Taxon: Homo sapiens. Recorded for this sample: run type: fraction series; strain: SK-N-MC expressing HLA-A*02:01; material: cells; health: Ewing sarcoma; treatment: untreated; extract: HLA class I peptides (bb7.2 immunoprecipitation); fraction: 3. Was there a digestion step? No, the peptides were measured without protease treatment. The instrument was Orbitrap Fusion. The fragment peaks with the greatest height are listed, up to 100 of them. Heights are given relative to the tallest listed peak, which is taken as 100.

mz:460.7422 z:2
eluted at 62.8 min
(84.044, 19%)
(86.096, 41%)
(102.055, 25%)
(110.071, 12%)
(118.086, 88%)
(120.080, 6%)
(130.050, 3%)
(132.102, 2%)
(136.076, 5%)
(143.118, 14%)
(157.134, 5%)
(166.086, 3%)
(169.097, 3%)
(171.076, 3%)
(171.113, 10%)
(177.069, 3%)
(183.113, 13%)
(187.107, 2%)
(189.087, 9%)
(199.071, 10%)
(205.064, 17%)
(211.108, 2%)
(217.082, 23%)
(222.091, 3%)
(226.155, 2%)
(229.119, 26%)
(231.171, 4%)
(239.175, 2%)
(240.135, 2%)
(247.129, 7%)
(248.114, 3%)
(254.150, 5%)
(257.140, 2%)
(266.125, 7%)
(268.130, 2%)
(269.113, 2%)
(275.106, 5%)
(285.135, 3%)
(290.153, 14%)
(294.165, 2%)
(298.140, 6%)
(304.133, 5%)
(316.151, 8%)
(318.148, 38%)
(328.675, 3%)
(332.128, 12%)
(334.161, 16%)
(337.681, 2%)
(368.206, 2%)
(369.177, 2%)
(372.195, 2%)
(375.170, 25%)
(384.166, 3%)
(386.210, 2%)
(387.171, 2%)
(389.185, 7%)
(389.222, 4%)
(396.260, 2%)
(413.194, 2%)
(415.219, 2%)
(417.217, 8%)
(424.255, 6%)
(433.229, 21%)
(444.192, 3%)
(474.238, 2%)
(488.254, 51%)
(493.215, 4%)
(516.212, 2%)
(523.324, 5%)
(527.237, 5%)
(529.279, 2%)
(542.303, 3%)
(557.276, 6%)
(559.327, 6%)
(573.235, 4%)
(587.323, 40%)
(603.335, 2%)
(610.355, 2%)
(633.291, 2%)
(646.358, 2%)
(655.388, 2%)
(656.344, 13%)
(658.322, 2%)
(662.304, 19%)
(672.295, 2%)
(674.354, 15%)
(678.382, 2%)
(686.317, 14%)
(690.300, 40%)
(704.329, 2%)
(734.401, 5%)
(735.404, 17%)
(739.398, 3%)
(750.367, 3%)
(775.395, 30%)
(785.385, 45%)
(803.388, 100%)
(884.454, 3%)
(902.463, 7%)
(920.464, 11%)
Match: AVM[+15.9949]GIVSEV (secure)
Elemental formula: C39H69N9O14S | Precursor error: +1.5 ppm | Explained intensity: 60% | Backbone bonds with an ion: 7 of 8 | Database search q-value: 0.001 | Source protein: Cytoplasmic dynein 1 heavy chain 1 (DYNC1H1, Q14204) | Residues: 1039-1047 | Observed mass: 919.470 Da | Residues whose order the peaks leave open: A1-V2
Fragment matches:
118.086,y(1)
247.129,y(2)
334.161,y(3)
433.229,y(4)
603.335,y(6)
750.367,y(7)
171.113,b(2)
318.148,b(3)
375.170,b(4)
488.254,b(5)
587.323,b(6)
674.354,b(7)
229.119,y(2)-H2O
316.151,y(3)-H2O
415.219,y(4)-H2O
254.150,b(3)-CH4SO
424.255,b(5)-CH4SO
523.324,b(6)-CH4SO
610.355,b(7)-CH4SO
656.344,b(7)-H2O
739.398,b(8)-CH4SO
785.385,b(8)-H2O
143.118,a(2)
290.153,a(3)
559.327,a(6)
646.358,a(7)
169.097,int. VS-H2O
177.069,int. M[+15.9949]G-CO
187.107,int. VS
189.087,int. SE-CO
199.071,int. SE-H2O
205.064,int. M[+15.9949]G
217.082,int. SE
304.133,int. VM[+15.9949]G
417.217,int. VM[+15.9949]GI
84.044,imm(E-H2O)
86.096,imm(L/I)
102.055,imm(E)